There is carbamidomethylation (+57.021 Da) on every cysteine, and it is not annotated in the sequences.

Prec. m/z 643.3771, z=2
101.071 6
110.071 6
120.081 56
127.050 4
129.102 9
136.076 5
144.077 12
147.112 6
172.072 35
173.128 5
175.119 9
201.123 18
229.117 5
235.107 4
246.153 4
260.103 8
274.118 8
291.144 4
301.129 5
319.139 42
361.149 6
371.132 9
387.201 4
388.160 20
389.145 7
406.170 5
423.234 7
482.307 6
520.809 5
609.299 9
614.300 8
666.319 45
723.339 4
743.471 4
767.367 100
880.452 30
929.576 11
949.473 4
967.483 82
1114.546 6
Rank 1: DLQSVQNLLKK
Conf.: 90%
Not ruled out: nothing close
Mods: none | Precursor mass error: -0.4 ppm | Bonds covered: 4 of 10 | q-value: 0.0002 | From protein: Spectrin alpha chain, erythrocytic 1 (Spta1, P08032) | Protein positions: 1742-1752 | Measured neutral mass: 1284.740 Da | Stretches of unproven order: D1-L2, S4-V5, Q6-K10
Labelled peaks:
immonium Q	101.071
y1-18	129.102
y1	147.112
a2	201.123
b2	229.117
y9-17(2+)	520.809
y6	743.471
b7-18	767.367
b8-18	880.452
y8	929.576

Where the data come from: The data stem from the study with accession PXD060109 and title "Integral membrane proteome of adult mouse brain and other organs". The sample analysed here came from Mus musculus. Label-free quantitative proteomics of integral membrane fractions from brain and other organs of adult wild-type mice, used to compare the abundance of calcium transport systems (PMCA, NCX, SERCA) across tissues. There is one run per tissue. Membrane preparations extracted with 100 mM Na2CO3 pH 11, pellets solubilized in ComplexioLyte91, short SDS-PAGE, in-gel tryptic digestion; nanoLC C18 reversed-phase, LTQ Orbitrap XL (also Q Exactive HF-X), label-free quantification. Sample details: genotype: wild type; material: lung; extract: integral membrane fraction (carbonate-extracted); time: adult. The proteins were cleaved with trypsin.